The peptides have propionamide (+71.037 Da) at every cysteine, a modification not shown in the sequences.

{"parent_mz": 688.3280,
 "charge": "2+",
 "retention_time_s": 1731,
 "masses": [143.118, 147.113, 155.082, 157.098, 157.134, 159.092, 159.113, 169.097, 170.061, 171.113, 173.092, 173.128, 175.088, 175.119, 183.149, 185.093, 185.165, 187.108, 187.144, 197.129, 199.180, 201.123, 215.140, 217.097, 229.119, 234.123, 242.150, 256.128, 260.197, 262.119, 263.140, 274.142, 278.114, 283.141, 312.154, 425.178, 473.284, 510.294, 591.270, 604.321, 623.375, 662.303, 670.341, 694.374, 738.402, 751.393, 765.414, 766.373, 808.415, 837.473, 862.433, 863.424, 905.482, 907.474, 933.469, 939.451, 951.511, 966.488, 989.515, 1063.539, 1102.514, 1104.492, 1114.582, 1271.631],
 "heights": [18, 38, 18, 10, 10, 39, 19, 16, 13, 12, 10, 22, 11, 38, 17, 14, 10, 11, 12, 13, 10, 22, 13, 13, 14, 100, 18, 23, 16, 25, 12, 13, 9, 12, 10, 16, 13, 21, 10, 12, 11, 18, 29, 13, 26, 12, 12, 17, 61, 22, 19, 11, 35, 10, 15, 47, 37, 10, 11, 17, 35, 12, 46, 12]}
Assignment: SSVYMGFMGLQR
Match probability: 99%
Modifications: none; Formula: C60H94N16O17S2; Error: -0.7 ppm; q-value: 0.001; Measured neutral mass: 1374.641 Da; Specificity: one end was not made by the enzyme; Residues the ladder does not order: S1-V3, G9-Q11
Ion assignments:
175.119 y_1
256.128 b_3-H2O
274.142 b_3
473.284 y_4
604.321 y_5
751.393 y_6
808.415 y_7
939.451 y_8
1102.514 y_9

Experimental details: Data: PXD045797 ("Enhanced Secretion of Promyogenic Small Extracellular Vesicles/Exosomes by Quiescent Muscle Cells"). The analysed material came from Mus musculus. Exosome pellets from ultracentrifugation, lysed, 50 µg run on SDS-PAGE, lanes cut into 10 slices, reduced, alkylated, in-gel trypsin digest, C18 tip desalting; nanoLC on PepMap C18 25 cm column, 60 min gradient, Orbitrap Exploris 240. Experimental condition: strain: C2C12A2 myoblast subclone; material: small extracellular vesicles (exosomes) from culture supernatant; extract: ultracentrifugation exosome pellet, SDS-PAGE in-gel trypsin digest. enzyme=trypsin. MS/MS on Orbitrap Exploris 240, fragmentation by HCD.